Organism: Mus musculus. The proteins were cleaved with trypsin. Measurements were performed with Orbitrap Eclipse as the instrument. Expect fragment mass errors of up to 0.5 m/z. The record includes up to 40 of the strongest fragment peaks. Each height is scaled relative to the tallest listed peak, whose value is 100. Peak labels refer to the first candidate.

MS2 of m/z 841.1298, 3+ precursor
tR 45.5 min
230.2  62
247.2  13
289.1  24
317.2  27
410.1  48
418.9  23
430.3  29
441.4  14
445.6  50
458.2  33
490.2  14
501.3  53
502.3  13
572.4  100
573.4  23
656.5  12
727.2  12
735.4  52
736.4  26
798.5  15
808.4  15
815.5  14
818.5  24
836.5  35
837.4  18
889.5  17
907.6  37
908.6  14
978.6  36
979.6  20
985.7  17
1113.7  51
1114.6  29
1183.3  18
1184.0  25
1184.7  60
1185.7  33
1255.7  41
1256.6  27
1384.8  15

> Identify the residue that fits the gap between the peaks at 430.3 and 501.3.
The gap comes to 71.0. The residue that fits is alanine (A), residue mass 71.0.

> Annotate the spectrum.
- 572.4: b4
- 1184.7: y9
- 501.3: b3
- 735.4: b5
- 1113.7: y8
- 1255.7: y10
- 907.6: b7
- 978.6: b8
- 836.5: b6
- 458.2: y3
- 1185.7: y9 isotope
- 1114.6: y8 isotope
- 430.3: b2
- 1256.6: y10 isotope
- 317.2: b1
- 736.4: b5 isotope
- 818.5: b6-H2O
- 289.1: a1
- 573.4: b4 isotope
- 979.6: b8 isotope
- 837.4: b6 isotope
- 889.5: b7-H2O
- 985.7: y6
- 808.4: a6 or y13++
- 798.5: y4-NH3
- 908.6: b7 isotope
- 815.5: y4
- 502.3: b3 isotope

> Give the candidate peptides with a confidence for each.
* [TMT6plex]-SLAAYTAAC[Carbamidomethyl]QAAGAAVK[TMT6plex]PWR | confident

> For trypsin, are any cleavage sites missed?
No, none.

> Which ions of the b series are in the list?
b1, b2, b3, b4, b5, b6, b7 and b8.

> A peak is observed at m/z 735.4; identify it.
Identity of m/z 735.4: b5 - the first 5 residues (SLAAY), charge 1+.

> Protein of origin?
Mucin-2 (Fcgbp, E9Q9C6), residues 2271 to 2290 (shared; other genes: 1).